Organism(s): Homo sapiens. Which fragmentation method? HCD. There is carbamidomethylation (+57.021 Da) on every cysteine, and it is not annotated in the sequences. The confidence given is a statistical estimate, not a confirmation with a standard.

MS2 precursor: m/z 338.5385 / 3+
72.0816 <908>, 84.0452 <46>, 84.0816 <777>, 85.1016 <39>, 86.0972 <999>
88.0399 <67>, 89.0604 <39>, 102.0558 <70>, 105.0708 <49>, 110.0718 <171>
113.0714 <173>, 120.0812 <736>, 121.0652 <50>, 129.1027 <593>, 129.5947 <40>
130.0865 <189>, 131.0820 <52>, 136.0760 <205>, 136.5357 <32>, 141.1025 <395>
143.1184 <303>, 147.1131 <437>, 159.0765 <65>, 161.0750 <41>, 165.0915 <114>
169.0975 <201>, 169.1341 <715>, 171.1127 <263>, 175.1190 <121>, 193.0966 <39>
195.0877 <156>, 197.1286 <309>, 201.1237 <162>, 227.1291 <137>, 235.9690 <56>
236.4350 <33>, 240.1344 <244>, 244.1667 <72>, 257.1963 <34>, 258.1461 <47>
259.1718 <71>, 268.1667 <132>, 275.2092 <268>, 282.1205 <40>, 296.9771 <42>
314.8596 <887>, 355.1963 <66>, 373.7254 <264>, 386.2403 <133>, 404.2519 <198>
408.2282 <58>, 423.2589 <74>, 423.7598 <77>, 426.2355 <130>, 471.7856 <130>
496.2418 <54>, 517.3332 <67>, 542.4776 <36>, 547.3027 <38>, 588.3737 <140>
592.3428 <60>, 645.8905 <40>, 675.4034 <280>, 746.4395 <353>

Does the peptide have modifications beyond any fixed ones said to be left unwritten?
No modifications to list.

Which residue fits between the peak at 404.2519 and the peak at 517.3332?
Observed difference: 113.0813. Matching residue: leucine or isoleucine (L/I). Residue mass: 113.0841.

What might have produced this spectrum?
- APVASALEKK [99%]

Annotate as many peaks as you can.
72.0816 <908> [imm. V], 84.0452 <46> [imm. E-H2O], 84.0816 <777> [imm. K-NH3], 85.1016 <39> [?], 86.0972 <999> [imm. L/I]
88.0399 <67> [?], 89.0604 <39> [?], 102.0558 <70> [imm. E], 105.0708 <49> [?], 110.0718 <171> [?]
113.0714 <173> [?], 120.0812 <736> [?], 121.0652 <50> [?], 129.1027 <593> [y1-H2O], 129.5947 <40> [y2-NH3^2]
130.0865 <189> [y1-NH3], 131.0820 <52> [int AS-CO], 136.0760 <205> [?], 136.5357 <32> [?], 141.1025 <395> [a2]
143.1184 <303> [int VA-CO], 147.1131 <437> [y1], 159.0765 <65> [int AS], 161.0750 <41> [?], 165.0915 <114> [?]
169.0975 <201> [b2], 169.1341 <715> [int PV-CO], 171.1127 <263> [int VA], 175.1190 <121> [?], 193.0966 <39> [?]
195.0877 <156> [?], 197.1286 <309> [int PV], 201.1237 <162> [?], 227.1291 <137> [?], 235.9690 <56> [?]
236.4350 <33> [?], 240.1344 <244> [int EK-H2O], 244.1667 <72> [?], 257.1963 <34> [y2-H2O], 258.1461 <47> [int EK]
259.1718 <71> [y4^2], 268.1667 <132> [b3], 275.2092 <268> [y2], 282.1205 <40> [?], 296.9771 <42> [?]
314.8596 <887> [y9^3], 355.1963 <66> [int PVAS], 373.7254 <264> [y7^2], 386.2403 <133> [y3-H2O], 404.2519 <198> [y3]
408.2282 <58> [b5-H2O], 423.2589 <74> [y8^2], 423.7598 <77> [y8^2+i], 426.2355 <130> [b5], 471.7856 <130> [y9^2]
496.2418 <54> [?], 517.3332 <67> [y4], 542.4776 <36> [?], 547.3027 <38> [?], 588.3737 <140> [y5]
592.3428 <60> [b7-H2O], 645.8905 <40> [?], 675.4034 <280> [y6], 746.4395 <353> [y7]